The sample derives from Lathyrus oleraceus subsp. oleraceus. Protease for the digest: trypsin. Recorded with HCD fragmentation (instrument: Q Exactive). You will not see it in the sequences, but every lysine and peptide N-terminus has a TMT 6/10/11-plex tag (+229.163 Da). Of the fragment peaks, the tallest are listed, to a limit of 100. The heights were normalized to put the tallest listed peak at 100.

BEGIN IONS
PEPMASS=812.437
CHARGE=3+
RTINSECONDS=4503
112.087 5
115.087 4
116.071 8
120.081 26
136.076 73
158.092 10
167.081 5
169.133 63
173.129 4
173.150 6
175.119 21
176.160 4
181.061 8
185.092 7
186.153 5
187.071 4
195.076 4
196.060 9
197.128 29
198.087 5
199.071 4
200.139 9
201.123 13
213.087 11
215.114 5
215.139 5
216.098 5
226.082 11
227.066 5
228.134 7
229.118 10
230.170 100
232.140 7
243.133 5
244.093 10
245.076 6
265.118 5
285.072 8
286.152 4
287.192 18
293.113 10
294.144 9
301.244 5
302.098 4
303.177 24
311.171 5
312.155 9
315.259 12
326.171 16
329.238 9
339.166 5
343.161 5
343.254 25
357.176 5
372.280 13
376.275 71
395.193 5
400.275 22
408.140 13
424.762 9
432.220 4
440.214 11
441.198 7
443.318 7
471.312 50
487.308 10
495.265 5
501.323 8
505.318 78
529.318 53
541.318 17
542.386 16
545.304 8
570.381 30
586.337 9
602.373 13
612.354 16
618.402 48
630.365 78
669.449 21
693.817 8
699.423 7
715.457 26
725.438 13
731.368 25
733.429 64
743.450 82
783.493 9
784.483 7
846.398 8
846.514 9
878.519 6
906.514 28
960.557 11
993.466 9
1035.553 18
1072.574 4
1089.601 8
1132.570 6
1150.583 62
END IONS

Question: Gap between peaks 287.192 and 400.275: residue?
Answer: The gap amounts to 113.083; the matching residue is leucine or isoleucine (L/I) at residue mass 113.084.

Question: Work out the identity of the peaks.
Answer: y1+ at 376.275, y2+ at 505.318, y3+ at 618.402, y4+ at 733.429, y5+ at 846.514, y6+ at 960.557, y7+ at 1089.601, y7++ at 545.304, b1+ at 287.192, b2+ at 400.275, b3+ at 529.318, b4+ at 630.365, b5+ at 743.450, b6+ at 906.514, b7+ at 1035.553, b8+ at 1150.583, y2-H2O+ at 487.308, y7-NH3+ at 1072.574, b4-H2O+ at 612.354, b5-H2O+ at 725.438, b8-H2O+ at 1132.570, a2+ at 372.280, a3+ at 501.323, a4+ at 602.373, a5+ at 715.457, a6+ at 878.519, internal PV-CO at 169.133, internal DP-CO at 185.092, internal PV at 197.128, internal NI-CO at 200.139, internal VE-CO at 201.123, internal DP at 213.087, internal TL at 215.139, internal EN-CO at 216.098, internal EN-H2O at 226.082, internal ED-H2O at 227.066, internal NI at 228.134, internal VE at 229.118, internal IE at 243.133, internal EN at 244.093, internal ED at 245.076, internal YE-CO at 265.118, internal YE at 293.113, internal DPV at 312.155, internal PVE at 326.171, internal ENI-H2O at 339.166, internal VEN at 343.161, internal ENI at 357.176, internal YED at 408.140, internal PVEN at 440.214, internal EDPV at 441.198, immonium Y at 136.076, intact tag at 230.170

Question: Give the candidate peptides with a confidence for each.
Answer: GIETLYEDPVENIDIEK, probability 0.99

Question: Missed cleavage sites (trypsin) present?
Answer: There are none.

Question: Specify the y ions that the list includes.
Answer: y1, y2, y3, y4, y5, y6 and y7.

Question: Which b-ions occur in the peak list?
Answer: b1, b2, b3, b4, b5, b6, b7 and b8.

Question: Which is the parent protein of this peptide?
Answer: monodehydroascorbate reductase (NADH) (KIW84_070820, A0A9D4ZSE2, Pisum sativum), residues 137 to 153.